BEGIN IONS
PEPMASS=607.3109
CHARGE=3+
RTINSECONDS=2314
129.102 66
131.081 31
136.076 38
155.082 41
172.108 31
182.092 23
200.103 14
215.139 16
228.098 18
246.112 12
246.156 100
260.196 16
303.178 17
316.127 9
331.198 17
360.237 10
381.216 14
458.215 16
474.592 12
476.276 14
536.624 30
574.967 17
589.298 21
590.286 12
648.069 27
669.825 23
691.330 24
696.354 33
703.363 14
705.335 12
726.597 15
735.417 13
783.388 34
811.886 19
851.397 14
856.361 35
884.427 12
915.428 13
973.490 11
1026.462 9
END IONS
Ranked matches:
* KPNPLANSNTSGYSELK, probability 90%
Modified residues: none
Elemental formula: C78H126N22O28
Calculated mass: 1818.9112 Da
Error: -0.2 ppm
Share of listed intensity explained: 25%
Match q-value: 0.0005
Protein: E3 ubiquitin-protein ligase TRIP12 (Trip12, G5E870)
Position in protein: 832-848
Organism: Mus musculus
Matched peaks: 129.102 = y1-18; 136.076 = Imm-Y; 260.196 = y2; 476.276 = y4; 696.354 = y6; 735.417 = b7; 783.388 = y7; 884.427 = y8

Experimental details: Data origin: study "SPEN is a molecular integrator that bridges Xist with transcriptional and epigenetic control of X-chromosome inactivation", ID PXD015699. Sampled organism(s): Mus musculus. The digestion used trypsin. Instrument: Q Exactive HF-X (fragmentation by HCD).